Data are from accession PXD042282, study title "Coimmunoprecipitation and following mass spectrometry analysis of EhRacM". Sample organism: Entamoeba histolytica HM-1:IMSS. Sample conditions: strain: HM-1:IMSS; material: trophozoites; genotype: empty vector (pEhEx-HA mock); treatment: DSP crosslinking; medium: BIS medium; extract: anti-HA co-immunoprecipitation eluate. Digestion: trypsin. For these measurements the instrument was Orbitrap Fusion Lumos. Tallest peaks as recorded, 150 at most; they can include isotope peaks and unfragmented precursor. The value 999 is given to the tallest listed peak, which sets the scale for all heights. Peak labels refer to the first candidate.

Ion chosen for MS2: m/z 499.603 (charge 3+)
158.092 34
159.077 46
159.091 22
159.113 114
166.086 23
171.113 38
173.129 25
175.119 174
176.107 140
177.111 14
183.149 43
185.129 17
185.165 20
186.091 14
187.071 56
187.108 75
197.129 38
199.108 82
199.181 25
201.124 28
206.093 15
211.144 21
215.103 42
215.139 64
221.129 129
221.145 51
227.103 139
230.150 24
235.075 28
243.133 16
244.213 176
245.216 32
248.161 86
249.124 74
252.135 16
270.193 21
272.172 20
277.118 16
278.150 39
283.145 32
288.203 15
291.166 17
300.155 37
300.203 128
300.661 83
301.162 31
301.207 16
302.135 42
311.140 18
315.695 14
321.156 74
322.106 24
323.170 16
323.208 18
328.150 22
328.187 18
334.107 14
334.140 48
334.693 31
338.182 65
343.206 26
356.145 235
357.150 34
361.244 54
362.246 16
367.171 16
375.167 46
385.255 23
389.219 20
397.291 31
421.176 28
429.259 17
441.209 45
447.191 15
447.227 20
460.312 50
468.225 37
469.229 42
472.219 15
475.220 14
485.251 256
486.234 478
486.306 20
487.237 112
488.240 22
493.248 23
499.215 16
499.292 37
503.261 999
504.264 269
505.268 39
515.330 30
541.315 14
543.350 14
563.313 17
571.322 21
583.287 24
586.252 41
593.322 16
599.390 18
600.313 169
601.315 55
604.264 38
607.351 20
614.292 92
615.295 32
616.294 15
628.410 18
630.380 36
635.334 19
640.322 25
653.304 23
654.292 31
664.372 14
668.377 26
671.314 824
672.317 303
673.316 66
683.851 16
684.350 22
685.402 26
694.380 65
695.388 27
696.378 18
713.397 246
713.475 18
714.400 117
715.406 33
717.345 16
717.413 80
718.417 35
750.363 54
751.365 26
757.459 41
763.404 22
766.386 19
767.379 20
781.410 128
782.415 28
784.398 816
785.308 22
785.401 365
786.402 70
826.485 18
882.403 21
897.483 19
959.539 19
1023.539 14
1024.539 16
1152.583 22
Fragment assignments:
175.12	y1 +R
338.18	y2 +Y
485.25	y3 +F
614.29	y4 +E
671.31	y5 +G
784.40	y6 +L
897.48	y7 +L
389.22	b3 +KPY
503.26	b4 +N
252.14	b4++
600.31	b5 +P
300.66	b5++
713.40	b6 +L
826.49	b7 +L
158.09	y1-NH3
321.16	y2-NH3
468.23	y3-NH3
653.30	y5-H2O
654.29	y5-NH3
766.39	y6-H2O
767.38	y6-NH3
486.23	b4-NH3
583.29	b5-NH3
696.38	b6-NH3
685.40	a6
159.08	internal GE-CO
171.11	internal LG
183.15	internal PL-CO
187.07	internal GE
211.14	internal PL
277.12	internal EF
283.15	internal FY-CO
300.16	internal LGE
311.14	internal FY
334.14	internal GEF
375.17	internal PYN
447.23	internal LGEF
472.22	internal PYNP
301.16	b5++ iso1
487.24	b4-NH3 iso1
488.24	b4-NH3 iso2
504.26	b4 iso1
505.27	b4 iso2
601.32	b5 iso1
615.30	y4 iso1
616.29	y4 iso2
672.32	y5 iso1
673.32	y5 iso2
714.40	b6 iso1
715.41	b6 iso2
785.40	y6 iso1
786.40	y6 iso2
Top candidate: KPYNPLLGEFYR, probability 0.99
Monoisotopic mass: 1495.7823 Da
Cleavages seen: 9 of 11
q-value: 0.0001
Taxon: Entamoeba histolytica
Stretches of unproven order: K1-Y3
Probably mixed in: FTPEEISSM(ox)VLTK (3+), giving y2 248.16, b2 249.12, y3 361.24, y4 460.31, b4 475.22, b5 604.26, y5 607.35, y6 694.38, b6 717.35, y7 781.41, y9 1023.54, y10 1152.58